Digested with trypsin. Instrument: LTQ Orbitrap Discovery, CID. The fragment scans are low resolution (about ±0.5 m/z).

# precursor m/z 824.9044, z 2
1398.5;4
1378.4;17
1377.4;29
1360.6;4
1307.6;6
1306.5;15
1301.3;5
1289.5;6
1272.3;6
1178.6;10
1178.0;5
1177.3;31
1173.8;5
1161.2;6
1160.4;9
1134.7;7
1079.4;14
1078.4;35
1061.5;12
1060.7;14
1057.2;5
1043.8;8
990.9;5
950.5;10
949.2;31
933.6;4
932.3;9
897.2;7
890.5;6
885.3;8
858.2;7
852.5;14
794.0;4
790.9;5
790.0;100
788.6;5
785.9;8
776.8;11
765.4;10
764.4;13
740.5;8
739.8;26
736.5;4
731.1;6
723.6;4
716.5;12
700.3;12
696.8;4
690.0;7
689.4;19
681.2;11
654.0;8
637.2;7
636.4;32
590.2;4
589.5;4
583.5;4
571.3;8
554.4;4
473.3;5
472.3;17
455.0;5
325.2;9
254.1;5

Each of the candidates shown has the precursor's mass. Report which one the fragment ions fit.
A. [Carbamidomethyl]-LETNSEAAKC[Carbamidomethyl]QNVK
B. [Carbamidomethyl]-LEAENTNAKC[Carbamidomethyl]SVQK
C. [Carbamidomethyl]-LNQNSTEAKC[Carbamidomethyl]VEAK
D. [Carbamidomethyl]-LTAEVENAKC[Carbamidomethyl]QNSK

Pick D, [Carbamidomethyl]-LTAEVENAKC[Carbamidomethyl]QNSK. The b and y ion matches total 6 for A, 1 for B, 3 for C and 17 for D.

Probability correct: 0.85
Ion assignments: 1078.4 -> y9 | 636.4 -> y5 | 1177.3 -> y10 | 949.2 -> y8 | 1377.4 -> y12 | 739.8 -> y13++ | 689.4 -> y12++ | 1378.4 -> y12 M+1 | 472.3 -> b4 | 1306.5 -> y11 | 1079.4 -> y9 M+1 | 764.4 -> y6 | 700.3 -> b6 | 1160.4 -> y10-NH3 | 932.3 -> y8-NH3 | 325.2 -> b3-H2O | 654.0 -> y11++ | 571.3 -> b5 | 885.3 -> b8 | 637.2 -> y5 M+1 | 1307.6 -> y11 M+1 | 1289.5 -> y11-NH3 | 254.1 -> b2-H2O | 473.3 -> b4 M+1 | 1398.5 -> b12-NH3 | 1360.6 -> y12-NH3